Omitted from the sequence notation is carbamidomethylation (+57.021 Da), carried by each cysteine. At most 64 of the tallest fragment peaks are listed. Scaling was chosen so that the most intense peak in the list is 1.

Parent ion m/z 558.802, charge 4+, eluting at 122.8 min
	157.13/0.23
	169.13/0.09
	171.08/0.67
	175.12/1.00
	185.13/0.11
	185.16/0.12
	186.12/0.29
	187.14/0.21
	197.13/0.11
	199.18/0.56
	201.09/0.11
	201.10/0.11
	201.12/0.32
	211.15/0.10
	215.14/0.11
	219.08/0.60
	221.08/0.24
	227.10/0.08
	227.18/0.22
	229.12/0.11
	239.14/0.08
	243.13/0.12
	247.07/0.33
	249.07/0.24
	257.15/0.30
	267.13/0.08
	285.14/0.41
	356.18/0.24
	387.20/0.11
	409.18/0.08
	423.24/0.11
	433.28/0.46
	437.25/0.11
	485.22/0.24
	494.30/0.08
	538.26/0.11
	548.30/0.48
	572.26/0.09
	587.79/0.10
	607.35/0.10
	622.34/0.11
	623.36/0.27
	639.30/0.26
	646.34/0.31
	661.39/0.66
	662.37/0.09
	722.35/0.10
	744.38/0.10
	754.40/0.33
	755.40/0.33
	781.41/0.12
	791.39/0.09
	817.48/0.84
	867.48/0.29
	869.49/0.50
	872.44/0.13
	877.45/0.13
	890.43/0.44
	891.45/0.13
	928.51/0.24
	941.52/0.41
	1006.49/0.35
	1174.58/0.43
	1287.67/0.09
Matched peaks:
a2 257.15
b2-H2O 267.13
b2 285.14
b3 356.18
y4 433.28
b4 485.22
y5 548.30
b11++ 587.79
y6 661.39
y8 817.48
b8 877.45
y9-NH3 928.51
b9 1006.49
b11 1174.58
b12 1287.67
Ranked matches:
* (ac)-LEAELAAHEPAIQGVLDTGKK (prob. 0.85)
Modified residues: acetylation on the N-terminus | Theoretical neutral mass: 2231.1798 Da | Intensity explained: 31% | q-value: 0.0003 | Source protein: Spectrin alpha chain, non-erythrocytic 1 (Sptan1, P16546) | Protein positions: 1809-1829 | Organism: Mus musculus | Measured neutral mass: 2231.179 Da

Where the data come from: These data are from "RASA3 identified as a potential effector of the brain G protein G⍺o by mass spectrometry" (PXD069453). Species of origin: Mus musculus. Experimental condition: material: whole brain lysate immunoprecipitate; treatment: control IgG IP; extract: gel plug in-gel tryptic digest. Cleaved with trypsin. The peptides were measured on Q Exactive Plus.